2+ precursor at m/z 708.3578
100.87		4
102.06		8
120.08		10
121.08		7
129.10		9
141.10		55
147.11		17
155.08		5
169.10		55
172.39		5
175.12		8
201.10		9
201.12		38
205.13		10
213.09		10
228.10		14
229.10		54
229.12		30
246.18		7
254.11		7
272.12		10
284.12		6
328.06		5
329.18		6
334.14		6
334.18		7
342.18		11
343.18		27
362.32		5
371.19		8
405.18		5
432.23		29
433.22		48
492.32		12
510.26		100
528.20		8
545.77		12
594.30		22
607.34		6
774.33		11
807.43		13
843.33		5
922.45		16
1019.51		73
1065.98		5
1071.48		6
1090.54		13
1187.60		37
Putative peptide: VEPAPDAEDFVVK
Confidence in the match: near certain
Alternatives: none
Modifications: none
Chemical formula: C64H98N14O22
Precursor error: +2.1 ppm
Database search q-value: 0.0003
Protein's organism: Physcomitrium patens
Precursor neutral mass: 1414.701 Da
Peaks accounted for:
  102.06 imm(E)
  120.08 imm(F)
  129.10 y1-H2O
  141.10 int. PA-CO
  147.11 y1
  169.10 int. PA
  201.12 a2
  213.09 int. PD
  229.12 b2
  246.18 y2
  284.12 int. APD
  492.32 y4
  510.26 y9²⁺
  528.20 int. PDAED
  545.77 y10²⁺
  594.30 y11²⁺
  607.34 y5
  807.43 y7
  922.45 y8
  1019.51 y9
  1071.48 b10
  1090.54 y10
  1187.60 y11

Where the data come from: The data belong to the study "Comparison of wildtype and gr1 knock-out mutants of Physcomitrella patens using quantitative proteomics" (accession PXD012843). Species sampled: Physcomitrium patens. Conditions of this sample: material: protonema; treatment: high light; time: 1 h; mixed genotypes: wild type background (plastid roGFP2 sensor line) and gr1 knockout. Protease: trypsin. Which instrument and fragmentation? Q Exactive and HCD.